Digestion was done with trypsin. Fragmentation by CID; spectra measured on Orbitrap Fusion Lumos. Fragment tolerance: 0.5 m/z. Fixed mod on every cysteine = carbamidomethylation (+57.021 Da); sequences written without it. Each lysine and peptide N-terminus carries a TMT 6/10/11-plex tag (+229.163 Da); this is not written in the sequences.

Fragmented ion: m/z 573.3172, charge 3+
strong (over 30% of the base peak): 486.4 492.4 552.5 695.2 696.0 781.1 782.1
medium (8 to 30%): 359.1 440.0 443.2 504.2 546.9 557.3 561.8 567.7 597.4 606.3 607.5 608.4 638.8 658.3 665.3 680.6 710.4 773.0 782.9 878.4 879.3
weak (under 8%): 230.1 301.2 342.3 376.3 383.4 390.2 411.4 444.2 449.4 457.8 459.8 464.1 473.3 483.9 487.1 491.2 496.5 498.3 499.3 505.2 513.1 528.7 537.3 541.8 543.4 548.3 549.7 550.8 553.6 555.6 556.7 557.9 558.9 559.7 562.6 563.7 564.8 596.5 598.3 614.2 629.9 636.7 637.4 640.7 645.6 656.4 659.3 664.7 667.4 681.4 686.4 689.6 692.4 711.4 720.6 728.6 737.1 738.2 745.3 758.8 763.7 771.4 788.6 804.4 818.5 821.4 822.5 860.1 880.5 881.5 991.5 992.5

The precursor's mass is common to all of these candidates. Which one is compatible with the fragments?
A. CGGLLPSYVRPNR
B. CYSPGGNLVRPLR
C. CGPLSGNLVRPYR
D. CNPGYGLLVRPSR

D
Match counts for b and y ions: 9 for A, 8 for B, 4 for C and 14 for D.

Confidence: firm
Peak labels:
m/z 359.1: y3
m/z 390.2: b1
m/z 440.0: b6^2
m/z 504.2: b2
m/z 505.2: b2 isotope
m/z 552.5: b8^2
m/z 567.7: parent-18^3
m/z 597.4: y5-17
m/z 658.3: b4
m/z 665.3: y12^2
m/z 680.6: b10^2
m/z 710.4: y6-17
m/z 821.4: b5
m/z 878.4: b6
m/z 991.5: b7